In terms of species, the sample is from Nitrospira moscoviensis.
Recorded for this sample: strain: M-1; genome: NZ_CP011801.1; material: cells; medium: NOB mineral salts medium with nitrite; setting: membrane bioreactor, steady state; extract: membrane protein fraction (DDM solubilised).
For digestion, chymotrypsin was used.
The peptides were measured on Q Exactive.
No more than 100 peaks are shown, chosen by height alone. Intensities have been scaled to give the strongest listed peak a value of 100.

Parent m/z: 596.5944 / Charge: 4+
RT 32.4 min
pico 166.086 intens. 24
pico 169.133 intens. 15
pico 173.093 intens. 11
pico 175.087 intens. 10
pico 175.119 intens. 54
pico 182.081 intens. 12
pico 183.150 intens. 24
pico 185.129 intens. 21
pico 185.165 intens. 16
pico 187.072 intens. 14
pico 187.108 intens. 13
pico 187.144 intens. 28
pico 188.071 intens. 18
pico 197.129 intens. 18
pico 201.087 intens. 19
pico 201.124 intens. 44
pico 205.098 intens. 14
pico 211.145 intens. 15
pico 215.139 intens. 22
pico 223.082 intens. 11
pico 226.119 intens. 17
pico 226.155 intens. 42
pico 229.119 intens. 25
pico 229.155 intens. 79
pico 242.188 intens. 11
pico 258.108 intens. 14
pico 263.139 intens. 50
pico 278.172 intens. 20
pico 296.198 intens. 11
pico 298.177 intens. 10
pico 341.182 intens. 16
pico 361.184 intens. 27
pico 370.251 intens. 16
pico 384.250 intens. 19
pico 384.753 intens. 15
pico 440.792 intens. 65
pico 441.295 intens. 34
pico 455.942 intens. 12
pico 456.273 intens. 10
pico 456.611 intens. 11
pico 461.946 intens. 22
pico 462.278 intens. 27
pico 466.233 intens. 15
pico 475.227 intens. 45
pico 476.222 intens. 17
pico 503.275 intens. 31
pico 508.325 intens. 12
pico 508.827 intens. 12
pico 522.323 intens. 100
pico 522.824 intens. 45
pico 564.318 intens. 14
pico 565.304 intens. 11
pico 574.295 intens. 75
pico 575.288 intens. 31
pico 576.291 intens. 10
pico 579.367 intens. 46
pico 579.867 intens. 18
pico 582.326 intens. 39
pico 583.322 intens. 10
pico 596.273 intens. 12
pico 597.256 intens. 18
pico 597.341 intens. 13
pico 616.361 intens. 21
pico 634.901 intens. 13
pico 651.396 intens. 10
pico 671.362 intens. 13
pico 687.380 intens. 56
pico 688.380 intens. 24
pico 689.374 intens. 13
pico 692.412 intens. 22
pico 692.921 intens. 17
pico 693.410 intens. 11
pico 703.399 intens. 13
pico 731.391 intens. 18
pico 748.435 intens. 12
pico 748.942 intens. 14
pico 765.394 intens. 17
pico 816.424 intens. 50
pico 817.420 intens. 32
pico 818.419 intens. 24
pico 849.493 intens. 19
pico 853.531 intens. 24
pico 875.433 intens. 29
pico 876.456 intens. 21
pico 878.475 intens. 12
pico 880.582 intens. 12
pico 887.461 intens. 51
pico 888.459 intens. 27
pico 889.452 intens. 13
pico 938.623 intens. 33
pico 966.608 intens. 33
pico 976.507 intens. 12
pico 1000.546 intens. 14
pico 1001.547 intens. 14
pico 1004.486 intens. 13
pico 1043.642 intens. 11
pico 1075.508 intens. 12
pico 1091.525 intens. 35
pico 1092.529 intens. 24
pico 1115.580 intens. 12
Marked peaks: 175.119 is y1 +R | 361.184 is y3 +AD | 475.227 is y4 +N | 574.295 is y5 +V | 687.380 is y6 +I | 816.424 is y7 +E | 887.461 is y8 +A | 1000.546 is y9 +L | 1115.580 is y10 +D | 278.172 is b4(2+) | 384.250 is b6(2+) +IV | 880.582 is b7 +L | 440.792 is b7(2+) | 1043.642 is b8 +Y | 522.323 is b8(2+) | 634.901 is b10(2+) +PK | 692.412 is b11(2+) +D | 461.946 is b11(3+) | 651.396 is b5-17 | 341.182 is internal-PKD | 384.753 is b6(2+) isotope | 441.295 is b7(2+) isotope | 462.278 is b11(3+) isotope | 522.824 is b8(2+) isotope | 688.380 is y6 isotope | 817.420 is y7 isotope | 818.419 is y7 2nd isotope | 888.459 is y8 isotope | 1001.547 is y9 isotope
Match: RRIEIVLYPKDLAEIVNADR
Conf.: almost certain, 99%
Could also be: none in contention
Precursor mass error: +4.3 ppm; Matched intensity: 40%; Backbone bonds with an ion: 13 of 19; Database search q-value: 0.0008; Source protein: OmpA-like domain-containing protein (NITMOv2_2507, A0A0K2GD97); Residues: 494-513; Protein's organism: Nitrospira moscoviensis; Neutral mass: 2382.348 Da; Cleavage: one end was not made by the enzyme